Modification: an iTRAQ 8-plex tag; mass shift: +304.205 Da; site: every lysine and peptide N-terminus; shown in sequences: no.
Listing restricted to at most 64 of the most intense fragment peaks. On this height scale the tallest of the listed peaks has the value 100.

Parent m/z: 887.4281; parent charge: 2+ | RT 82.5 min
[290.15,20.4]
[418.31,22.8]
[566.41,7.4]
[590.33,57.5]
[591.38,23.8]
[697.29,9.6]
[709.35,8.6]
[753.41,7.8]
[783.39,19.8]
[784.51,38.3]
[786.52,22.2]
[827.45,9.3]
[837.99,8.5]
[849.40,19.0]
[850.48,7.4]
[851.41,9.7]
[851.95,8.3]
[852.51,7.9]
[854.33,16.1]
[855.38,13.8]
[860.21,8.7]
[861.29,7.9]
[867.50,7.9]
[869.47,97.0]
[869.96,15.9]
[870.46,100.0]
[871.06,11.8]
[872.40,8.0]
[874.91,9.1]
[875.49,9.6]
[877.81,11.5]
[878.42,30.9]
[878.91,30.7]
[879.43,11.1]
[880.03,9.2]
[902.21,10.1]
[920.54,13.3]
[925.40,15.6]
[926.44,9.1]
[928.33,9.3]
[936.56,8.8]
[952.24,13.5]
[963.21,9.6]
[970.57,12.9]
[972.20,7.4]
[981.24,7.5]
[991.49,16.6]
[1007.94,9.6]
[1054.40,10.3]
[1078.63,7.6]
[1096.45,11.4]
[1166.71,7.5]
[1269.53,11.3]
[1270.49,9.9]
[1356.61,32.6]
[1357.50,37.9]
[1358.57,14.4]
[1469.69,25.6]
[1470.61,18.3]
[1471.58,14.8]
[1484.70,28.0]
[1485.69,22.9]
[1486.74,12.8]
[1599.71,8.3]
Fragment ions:
- 290.15: y2
- 418.31: b1
- 783.39: y7
- 849.40: b5
- 850.48: b5 13C
- 854.33: y8
- 878.42: p-H2O 2+
- 920.54: b6
- 925.40: y9
- 926.44: y9 13C
- 991.49: b7
- 1054.40: y10
- 1078.63: b8
- 1269.53: y12
- 1270.49: y12 13C
- 1356.61: y13
- 1484.70: b12
- 1485.69: b12 13C
- 1599.71: b13
Leading candidate: LSSQEAASSFGDDR (99%)
Monoisotopic mass: 1772.8484 Da | Precursor error: -3.8 ppm | Bond coverage: 9 of 13 | Protein match: Propionyl-CoA carboxylase alpha chain, mitochondrial (PCCA, P05165) | Residues: 244-257

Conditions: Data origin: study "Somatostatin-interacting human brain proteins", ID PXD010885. In terms of species, the sample is from Homo sapiens. Streptavidin bead capture with biotinylated SST baits, acidic elution, TCEP reduction, 4-vinylpyridine alkylation, trypsin digestion, iTRAQ 8-plex labelling, pooled; C18 or high pH fractionation; nanoLC C18 on Orbitrap Fusion, SPS-MS3 (CID MS2, HCD MS3). Sample details: material: brain frontal lobe extract; clinical group: non-dementia postmortem; extract: streptavidin affinity capture eluate with biotinylated somatostatin peptide baits; mixed baits: SST28, SST14, SST14Δ7–10 control. The proteins were cleaved with trypsin. Mass spectrometer: Orbitrap Fusion ETD. Fragmentation method: CID. Low-resolution MS/MS; allow 0.5 m/z on fragment masses.